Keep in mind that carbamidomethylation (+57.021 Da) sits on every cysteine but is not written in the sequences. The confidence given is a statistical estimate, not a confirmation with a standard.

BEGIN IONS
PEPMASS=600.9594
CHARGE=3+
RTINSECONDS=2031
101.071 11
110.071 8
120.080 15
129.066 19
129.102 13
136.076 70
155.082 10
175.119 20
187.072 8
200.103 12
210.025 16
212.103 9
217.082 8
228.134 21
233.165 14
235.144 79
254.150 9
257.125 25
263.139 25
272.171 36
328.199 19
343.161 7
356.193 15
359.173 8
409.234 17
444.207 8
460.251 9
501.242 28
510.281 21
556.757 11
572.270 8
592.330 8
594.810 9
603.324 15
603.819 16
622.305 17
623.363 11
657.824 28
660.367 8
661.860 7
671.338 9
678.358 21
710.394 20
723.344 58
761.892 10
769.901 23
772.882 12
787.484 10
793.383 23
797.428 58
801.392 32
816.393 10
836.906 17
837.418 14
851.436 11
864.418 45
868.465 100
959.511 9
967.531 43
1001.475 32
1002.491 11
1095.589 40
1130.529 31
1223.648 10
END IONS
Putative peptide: GAAGVMAIEHADFAGVER
Conf.: 0.99
Molecular formula: C77H121N23O25S | Calculated monoisotopic mass: 1799.8625 Da | Mass error: -3.4 ppm | Intensity explained: 40% | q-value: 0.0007 | Specificity: one end was not made by the enzyme
Peak identities: 101.071 a2, 110.071 immonium H, 120.080 immonium F, 129.066 b2, 175.119 y1, 200.103 b3, 228.134 internal AGV, 257.125 b4, 328.199 a5, 356.193 b5, 359.173 internal AGVM, 460.251 y4, 501.242 y9²⁺, 556.757 y10-H2O²⁺, 622.305 y11²⁺, 657.824 y12²⁺, 678.358 y6, 723.344 y13²⁺, 772.882 y14²⁺, 793.383 y7, 801.392 y15²⁺, 836.906 y16²⁺, 864.418 y8, 1001.475 y9, 1130.529 y10

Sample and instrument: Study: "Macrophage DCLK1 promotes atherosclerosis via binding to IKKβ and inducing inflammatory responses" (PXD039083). Species: Homo sapiens. Conditions of this sample: strain: HEK293T; material: cell lysate immunoprecipitate; genotype: Flag-DCLK1 overexpression; extract: co-immunoprecipitation. Protease for the digest: trypsin. Data were collected with HCD fragmentation on Q Exactive Plus.